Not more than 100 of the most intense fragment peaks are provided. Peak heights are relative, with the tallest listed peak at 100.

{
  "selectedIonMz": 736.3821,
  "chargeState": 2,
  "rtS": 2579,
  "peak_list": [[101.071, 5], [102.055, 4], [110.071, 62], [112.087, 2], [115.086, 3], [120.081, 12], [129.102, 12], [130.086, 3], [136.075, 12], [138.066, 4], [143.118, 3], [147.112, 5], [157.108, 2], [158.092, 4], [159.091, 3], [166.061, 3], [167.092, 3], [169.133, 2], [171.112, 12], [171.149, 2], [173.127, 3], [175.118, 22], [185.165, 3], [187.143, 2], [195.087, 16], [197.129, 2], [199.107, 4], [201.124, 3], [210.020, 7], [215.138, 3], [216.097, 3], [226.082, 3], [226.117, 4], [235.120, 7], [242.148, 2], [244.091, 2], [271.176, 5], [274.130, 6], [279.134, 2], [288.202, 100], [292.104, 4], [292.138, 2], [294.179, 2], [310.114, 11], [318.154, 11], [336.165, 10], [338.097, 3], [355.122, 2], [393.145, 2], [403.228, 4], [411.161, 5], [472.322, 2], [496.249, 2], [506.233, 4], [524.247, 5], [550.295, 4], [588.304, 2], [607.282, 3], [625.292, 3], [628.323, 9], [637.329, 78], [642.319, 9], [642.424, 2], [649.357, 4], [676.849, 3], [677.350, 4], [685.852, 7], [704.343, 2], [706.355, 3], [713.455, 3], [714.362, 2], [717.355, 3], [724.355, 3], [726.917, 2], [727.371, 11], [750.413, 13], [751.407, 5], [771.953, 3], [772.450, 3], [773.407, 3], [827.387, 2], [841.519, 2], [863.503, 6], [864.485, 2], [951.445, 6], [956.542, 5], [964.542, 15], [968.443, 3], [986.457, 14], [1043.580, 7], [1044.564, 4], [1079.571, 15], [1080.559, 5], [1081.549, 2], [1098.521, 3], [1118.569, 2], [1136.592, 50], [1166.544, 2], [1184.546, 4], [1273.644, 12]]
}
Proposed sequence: TPHGDTITVFDLR (99%)
Calculated monoisotopic mass: 1470.7467 Da; Mass error: +2.0 ppm; Matched intensity: 71%; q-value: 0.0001; Observed mass: 1470.750 Da
Fragment ions: 110.071: H immonium, 112.087: R-NH3 immonium, 120.081: F immonium, 157.108: y1-H2O, 158.092: y1-NH3, 167.092: internal HG-CO, 171.112: a2, 173.127: internal TV-CO, 175.118: y1, 187.143: internal TI-CO, 195.087: internal HG, 197.129: internal TI-H2O, 199.107: b2, 201.124: internal TV, 215.138: internal TI, 235.120: internal PH, 271.176: y2-NH3, 288.202: y2, 292.138: internal PHG, 310.114: internal HGD, 318.154: b3-H2O, 336.165: b3, 403.228: y3, 411.161: internal HGDT, 550.295: y4, 628.323: y11-H2O++, 637.329: y11++, 649.357: y5, 676.849: y12-H2O++, 677.350: y12-NH3++, 685.852: y12++, 704.343: b7-H2O, 727.371: p-H2O++, 750.413: y6, 863.503: y7, 964.542: y8, 1079.571: y9, 1118.569: y10-H2O, 1136.592: y10, 1166.544: b11-H2O, 1184.546: b11, 1273.644: y11

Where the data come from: Digestion enzyme: trypsin. Tandem mass spectra were obtained on Q Exactive HF.